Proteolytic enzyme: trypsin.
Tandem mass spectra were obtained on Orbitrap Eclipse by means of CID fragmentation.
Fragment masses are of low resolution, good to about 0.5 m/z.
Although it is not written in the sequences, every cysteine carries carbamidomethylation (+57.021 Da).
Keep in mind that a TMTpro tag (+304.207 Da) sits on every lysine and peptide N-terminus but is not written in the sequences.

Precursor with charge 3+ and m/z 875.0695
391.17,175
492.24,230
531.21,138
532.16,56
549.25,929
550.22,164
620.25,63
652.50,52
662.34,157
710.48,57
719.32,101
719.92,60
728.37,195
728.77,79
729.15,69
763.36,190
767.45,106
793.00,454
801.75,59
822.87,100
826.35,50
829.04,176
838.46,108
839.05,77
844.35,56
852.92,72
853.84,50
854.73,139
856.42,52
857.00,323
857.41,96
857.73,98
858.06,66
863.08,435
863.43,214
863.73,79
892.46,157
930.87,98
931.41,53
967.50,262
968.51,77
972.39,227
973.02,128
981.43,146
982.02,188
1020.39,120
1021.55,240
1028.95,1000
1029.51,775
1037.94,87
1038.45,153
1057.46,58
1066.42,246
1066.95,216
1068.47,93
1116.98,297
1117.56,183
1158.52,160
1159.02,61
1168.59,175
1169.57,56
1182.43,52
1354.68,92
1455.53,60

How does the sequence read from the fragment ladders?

Precursor at m/z 875.0695 and 3+, hence neutral mass 2622.187 Da.

y ladder (C-terminus first), start = water + proton (19.018):
y 391.17: +372.15 = perhaps W + W
y 492.24: +101.07 = T
y 549.25: +57.01 = G
y 662.34: +113.09 = L/I
y 763.36: +101.02 = T
y 892.46: +129.10 = E
y 1021.55: +129.09 = E
y 1168.59: +147.04 = F
Gap from the last y ion to MH+: 1454.60 = unidentified residues

b-ion series, N-terminus onward, starting at 1.007 (a proton):
b 652.50: +651.49 = unidentified residues
b 767.45: +114.95 = D
b 838.46: +71.01 = A
b 967.50: +129.04 = E
b 1068.47: +100.97 = T
b 1182.43: +113.96 = N
b 1354.68: +172.25 = a gap, perhaps A + T, or D + G
b 1455.53: +100.85 = T

The steps fix {651.49}DAETN{172.25}TFEETLGT{372.15}, where a mass stands for residues that they leave open. I and L are not distinguished.

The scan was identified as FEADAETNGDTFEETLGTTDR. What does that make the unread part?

Gap 651.49 -> [TMTpro]-FEA (651.355)
Gap 172.25 -> GD (172.048)
Gap 372.15 -> TDR (372.176)
The peptide's calculated mass is 2622.189 Da.

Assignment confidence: 0.99
Fragment assignments: 391.17 = y3 +TDR; 492.24 = y4 +T; 549.25 = y5 +G; 662.34 = y6 +L; 763.36 = y7 +T; 892.46 = y8 +E; 1021.55 = y9 +E; 1168.59 = y10 +F; 829.04 = y15++; 652.50 = b3 +FEA; 767.45 = b4 +D; 838.46 = b5 +A; 967.50 = b6 +E; 1068.47 = b7 +T; 1182.43 = b8 +N; 620.25 = b9++ +G; 1354.68 = b10 +D; 1455.53 = b11 +T; 728.37 = b11++; 930.87 = b14++ +FEE; 981.43 = b15++ +T; 1038.45 = b16++ +L; 1066.42 = b17++ +G; 1116.98 = b18++ +T; 531.21 = y5-H2O; 719.32 = b11-H2O++; 793.00 = b12-H2O++; 857.41 = b13-H2O++; 972.39 = b15-H2O++; 1028.95 = b16-H2O++; 1057.46 = b17-H2O++; 1158.52 = b19-H2O++; 532.16 = y5-H2O isotope; 550.22 = y5 isotope; 968.51 = b6 isotope; 1169.57 = y10 isotope